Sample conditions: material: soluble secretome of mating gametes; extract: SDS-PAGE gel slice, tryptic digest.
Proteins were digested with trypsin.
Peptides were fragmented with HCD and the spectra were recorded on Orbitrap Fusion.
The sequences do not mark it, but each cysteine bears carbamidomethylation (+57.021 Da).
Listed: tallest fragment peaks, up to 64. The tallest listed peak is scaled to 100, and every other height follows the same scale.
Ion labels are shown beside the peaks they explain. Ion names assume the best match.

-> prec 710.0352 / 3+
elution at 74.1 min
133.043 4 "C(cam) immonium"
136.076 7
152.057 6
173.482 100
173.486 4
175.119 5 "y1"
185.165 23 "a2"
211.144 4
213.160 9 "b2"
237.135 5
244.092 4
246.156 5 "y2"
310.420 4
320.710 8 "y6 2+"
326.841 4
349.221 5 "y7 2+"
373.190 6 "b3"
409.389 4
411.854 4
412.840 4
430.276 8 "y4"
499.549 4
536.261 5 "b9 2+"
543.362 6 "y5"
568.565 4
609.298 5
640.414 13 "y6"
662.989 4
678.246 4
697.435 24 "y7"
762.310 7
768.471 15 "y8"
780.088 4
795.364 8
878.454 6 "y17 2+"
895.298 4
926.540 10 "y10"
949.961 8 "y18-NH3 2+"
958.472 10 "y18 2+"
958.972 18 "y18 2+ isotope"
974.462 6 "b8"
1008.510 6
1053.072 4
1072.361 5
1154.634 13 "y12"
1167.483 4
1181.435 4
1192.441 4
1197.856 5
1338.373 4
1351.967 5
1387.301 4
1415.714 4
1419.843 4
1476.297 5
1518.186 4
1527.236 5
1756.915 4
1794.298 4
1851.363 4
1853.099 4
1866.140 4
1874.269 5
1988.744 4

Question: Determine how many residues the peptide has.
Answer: The peptide is 20 residues long.

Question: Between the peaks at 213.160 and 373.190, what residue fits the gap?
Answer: The spacing comes out at 160.030. That corresponds to cysteine (C) with carbamidomethylation, residue mass 160.031.

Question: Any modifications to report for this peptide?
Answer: Modifications to report: none.

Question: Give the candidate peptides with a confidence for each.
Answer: IVCSQEKEPMGTAGPLALAR
Estimated confidence: 99%

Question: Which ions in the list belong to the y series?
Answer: y1, y2, y4, y5, y6, y7, y8, y10, y12, y17 and y18.